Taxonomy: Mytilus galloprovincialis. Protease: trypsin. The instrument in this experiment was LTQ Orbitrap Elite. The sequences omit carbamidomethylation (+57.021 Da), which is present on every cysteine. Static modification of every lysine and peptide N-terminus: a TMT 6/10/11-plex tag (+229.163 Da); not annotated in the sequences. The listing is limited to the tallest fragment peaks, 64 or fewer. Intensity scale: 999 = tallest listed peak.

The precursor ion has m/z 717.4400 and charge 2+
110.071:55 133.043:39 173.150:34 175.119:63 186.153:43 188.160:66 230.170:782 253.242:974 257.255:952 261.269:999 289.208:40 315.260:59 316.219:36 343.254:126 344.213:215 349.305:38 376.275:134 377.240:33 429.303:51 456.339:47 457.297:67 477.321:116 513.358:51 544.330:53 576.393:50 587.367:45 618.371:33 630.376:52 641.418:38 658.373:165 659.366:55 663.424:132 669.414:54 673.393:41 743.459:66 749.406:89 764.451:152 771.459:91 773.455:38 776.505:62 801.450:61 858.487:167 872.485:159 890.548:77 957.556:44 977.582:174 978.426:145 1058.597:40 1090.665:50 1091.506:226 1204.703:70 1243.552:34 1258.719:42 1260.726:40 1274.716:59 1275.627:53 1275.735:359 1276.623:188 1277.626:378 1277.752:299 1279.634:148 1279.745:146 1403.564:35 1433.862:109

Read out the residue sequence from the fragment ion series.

The neutral mass is 1432.865 Da for the 2+ precursor at m/z 717.4400.

Reading from the C-terminal end, the y series starts at water plus a proton (19.018):
y1 376.275: +357.257 = K(+229.16)
y2 477.321: +101.046 = T
y3 576.393: +99.072 = V
y4 663.424: +87.031 = S
y5 776.505: +113.081 = L/I
y6 890.548: +114.043 = N
y7 977.582: +87.034 = S
y8 1090.665: +113.083 = L/I
MH+ exceeds the last y ion by 343.21, corresponding to N with the terminal +229.16

The b series is read from the N-terminus and starts from a proton (1.007):
b1 344.213: +343.206 = N with the terminal +229.16
b2 457.297: +113.084 = L/I
b3 544.330: +87.033 = S
b4 658.373: +114.043 = N
b5 771.459: +113.086 = L/I
b6 858.487: +87.028 = S
b7 957.556: +99.069 = V
b8 1058.597: +101.041 = T
Last b ion to whole peptide (MH+, less water): 357.27 = K(+229.16)

NISNISVTK matches; calculated mass 1432.866 Da. The ladders do not distinguish L from I.

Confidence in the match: very strong, 99%
Fragment assignments:
376.275 → y(1)
477.321 → y(2)
576.393 → y(3)
663.424 → y(4)
776.505 → y(5)
890.548 → y(6)
977.582 → y(7)
1090.665 → y(8)
344.213 → b(1)
457.297 → b(2)
544.330 → b(3)
658.373 → b(4)
771.459 → b(5)
858.487 → b(6)
957.556 → b(7)
1058.597 → b(8)
316.219 → a(1)
429.303 → a(2)
630.376 → a(4)
743.459 → a(5)
230.170 → intact tag